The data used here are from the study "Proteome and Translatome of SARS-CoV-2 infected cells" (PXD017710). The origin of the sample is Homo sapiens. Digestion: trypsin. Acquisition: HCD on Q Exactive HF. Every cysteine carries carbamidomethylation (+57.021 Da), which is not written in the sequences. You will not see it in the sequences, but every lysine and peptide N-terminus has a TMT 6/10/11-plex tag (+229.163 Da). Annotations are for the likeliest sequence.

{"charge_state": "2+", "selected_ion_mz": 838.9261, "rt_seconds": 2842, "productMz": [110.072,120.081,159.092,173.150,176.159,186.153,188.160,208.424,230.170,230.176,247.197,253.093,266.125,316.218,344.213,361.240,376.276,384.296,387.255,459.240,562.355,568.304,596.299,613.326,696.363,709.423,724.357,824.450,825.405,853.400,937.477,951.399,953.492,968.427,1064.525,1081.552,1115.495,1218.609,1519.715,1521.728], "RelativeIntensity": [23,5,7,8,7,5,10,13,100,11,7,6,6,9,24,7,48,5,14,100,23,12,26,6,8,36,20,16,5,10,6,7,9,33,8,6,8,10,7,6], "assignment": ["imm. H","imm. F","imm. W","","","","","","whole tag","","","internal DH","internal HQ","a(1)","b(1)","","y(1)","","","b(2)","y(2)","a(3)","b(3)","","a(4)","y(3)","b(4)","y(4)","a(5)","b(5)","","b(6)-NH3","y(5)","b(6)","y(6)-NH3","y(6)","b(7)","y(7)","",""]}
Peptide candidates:
#1 NDHQEDFWK: firm
PTMs: only the fixed ones
Monoisotopic mass: 1675.8360 Da
Share of listed intensity explained: 84%
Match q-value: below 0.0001
Source protein: Aminopeptidase B (RNPEP, Q9H4A4)
Position in protein: 582-590
Taxon: Homo sapiens
Stretches of unproven order: none